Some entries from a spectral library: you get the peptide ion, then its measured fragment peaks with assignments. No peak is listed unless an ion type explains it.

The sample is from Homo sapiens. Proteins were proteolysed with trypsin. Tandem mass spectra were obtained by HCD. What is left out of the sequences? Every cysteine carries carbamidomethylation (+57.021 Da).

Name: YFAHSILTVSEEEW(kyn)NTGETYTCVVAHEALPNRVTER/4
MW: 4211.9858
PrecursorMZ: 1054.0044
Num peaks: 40
159.09 23 Imm-W
175.12 9 y_1
185.13 9 int(AL)
217.08 7 int(SE)
259.09 7 int(EE)
314.17 17 int(EAL)
346.12 8 int(SEE)
519.24 7 b_4
606.27 9 b_5
696.87 8 y_12^2+
701.34 11 b_6-H2O
719.35 15 b_6
746.40 9 y_13^2+
795.94 19 y_14^2+
832.43 28 b_7
875.95 13 y_15^2+
915.47 15 b_8-H2O
926.48 32 y_16^2+
933.48 14 b_8
1008.01 32 y_17^2+
1014.54 33 b_9-H2O
1032.55 22 b_9
1058.53 52 y_18^2+
1101.57 7 b_10-H2O
1119.58 8 b_10
1123.05 19 y_19^2+
1143.06 9 y_20-NH3^2+
1151.56 100 y_20^2+
1193.58 10 y_21-NH3^2+
1202.09 56 y_21^2+
1230.61 10 b_11-H2O
1248.62 10 b_11
1250.10 8 y_22-H2O^2+
1250.60 27 y_22-NH3^2+
1259.11 53 y_22^2+
1345.64 15 y_23-NH3^2+
1354.15 17 y_23^2+
1377.67 16 b_12
1418.67 12 y_24^2+
1506.71 20 b_13
Confidence: 0.90

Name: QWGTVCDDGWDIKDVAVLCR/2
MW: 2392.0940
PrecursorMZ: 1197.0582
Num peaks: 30
159.09 33 Imm-W
175.12 16 y_1
327.15 13 int(WGT-H2O)
335.15 20 y_2
345.16 9 int(WGT)
372.17 11 b_3
448.23 46 y_3
547.30 26 y_4
618.34 60 y_5
714.30 6 b_6-H2O
716.37 13 y_12^2+
717.41 64 y_6
732.31 7 b_6
773.89 9 y_13^2+
832.43 61 y_7
960.53 62 y_8
962.37 9 b_8
1011.47 54 y_17^2+
1073.61 84 y_9
1188.05 38 precursor-H2O^2+
1188.64 53 y_10
1320.49 14 b_11
1374.71 20 y_11
1431.74 100 y_12
1546.76 54 y_13
1661.79 34 y_14
1676.70 15 b_14
1775.77 10 b_15
1846.81 9 b_16
1945.87 10 b_17
Confidence: 0.95

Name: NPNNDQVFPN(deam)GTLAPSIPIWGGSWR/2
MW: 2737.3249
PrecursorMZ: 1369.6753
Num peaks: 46
175.12 4 y_1
212.10 5 b_2
326.15 6 b_3
358.14 3 int(NDQ)
361.20 2 y_2
423.16 2 b_4-NH3
440.19 3 b_4
441.17 10 int(PNND)
457.20 4 int(NDQV)
472.18 3 int(NNDQ)
505.25 4 y_4
538.19 6 b_5-NH3
555.22 10 b_5
555.28 4 int(PN(deam)GTLA)
562.27 18 y_5
569.23 8 int(PNNDQ)
665.26 3 b_6-H2O
666.25 16 b_6-NH3
668.30 10 int(PNNDQV)
683.27 13 b_6
748.35 15 y_6
754.35 6 a_7
764.33 4 b_7-H2O
765.32 22 b_7-NH3
782.34 20 b_7
901.42 3 a_8
911.40 3 b_8-H2O
912.39 16 b_8-NH3
929.41 22 b_8
941.46 4 y_8-NH3
958.49 100 y_8
1071.57 6 y_9
1141.49 4 b_10
1158.60 4 y_10
1238.64 3 y_11-NH3
1255.66 99 y_11
1326.69 29 y_12
1439.78 12 y_13
1466.66 5 b_14-NH3
1483.68 6 b_14
1540.83 4 y_14
1597.85 23 y_15
1712.87 4 y_16
1791.92 3 y_17-H2O
1809.93 66 y_17
1956.99 24 y_18
Confidence: 0.99